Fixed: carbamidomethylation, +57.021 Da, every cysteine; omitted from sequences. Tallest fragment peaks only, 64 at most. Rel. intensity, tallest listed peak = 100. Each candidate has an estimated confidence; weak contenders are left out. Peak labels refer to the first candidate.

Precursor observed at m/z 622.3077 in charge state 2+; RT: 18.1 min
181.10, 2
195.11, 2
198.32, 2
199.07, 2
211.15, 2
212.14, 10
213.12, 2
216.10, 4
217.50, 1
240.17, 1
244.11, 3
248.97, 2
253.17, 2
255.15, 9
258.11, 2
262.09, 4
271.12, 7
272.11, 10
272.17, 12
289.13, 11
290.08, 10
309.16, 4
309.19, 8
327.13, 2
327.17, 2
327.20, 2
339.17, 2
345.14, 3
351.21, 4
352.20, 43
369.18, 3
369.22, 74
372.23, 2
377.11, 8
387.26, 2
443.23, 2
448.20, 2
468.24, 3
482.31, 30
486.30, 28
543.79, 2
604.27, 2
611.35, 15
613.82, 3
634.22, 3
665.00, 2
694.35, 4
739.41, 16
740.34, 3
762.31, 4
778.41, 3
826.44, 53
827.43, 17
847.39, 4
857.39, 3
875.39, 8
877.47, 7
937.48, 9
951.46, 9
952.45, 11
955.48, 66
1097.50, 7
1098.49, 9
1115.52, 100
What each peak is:
272.17: y(2)
369.22: y(3)
482.31: y(4)
611.35: y(5)
739.41: y(6)
826.44: y(7)
955.48: y(8)
1115.52: y(9)
289.13: b(2)
762.31: b(6)
875.39: b(7)
255.15: y(2)-NH3
351.21: y(3)-H2O
352.20: y(3)-NH3
937.48: y(8)-H2O
1097.50: y(9)-H2O
1098.49: y(9)-NH3
271.12: b(2)-H2O
272.11: b(2)-NH3
847.39: a(7)
195.11: internal-PP
211.15: internal-LP
216.10: internal-SQ
258.11: internal-QE
262.09: internal-CE-CO
290.08: internal-CE
327.13: internal-ESQ-H2O
345.14: internal-ESQ
377.11: internal-CES
Sequences that fit:
* KCESQELPPR (99%)
Modified residues: only the fixed ones
Chemical formula: C51H86N16O18S
Mass error: -1.5 ppm
Cleavages seen: 8 of 9
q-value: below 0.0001
Protein's organism: Leishmania mexicana
Stretches of unproven order: P9-R10

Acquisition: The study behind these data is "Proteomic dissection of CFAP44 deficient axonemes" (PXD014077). organism=Leishmania mexicana MHOM/GT/2001/U1103. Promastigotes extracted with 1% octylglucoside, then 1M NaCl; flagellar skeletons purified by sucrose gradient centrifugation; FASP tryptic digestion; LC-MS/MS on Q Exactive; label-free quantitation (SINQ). The sample: strain: MHOM/GT/2001/U1103 Cas9 T7; material: flagellar skeletons (axonemes) of promastigotes; genotype: parental (Cas9 T7); extract: detergent- and salt-insoluble flagellar skeleton fraction. Cleavage enzyme: trypsin. Run on Q Exactive, fragmented with HCD.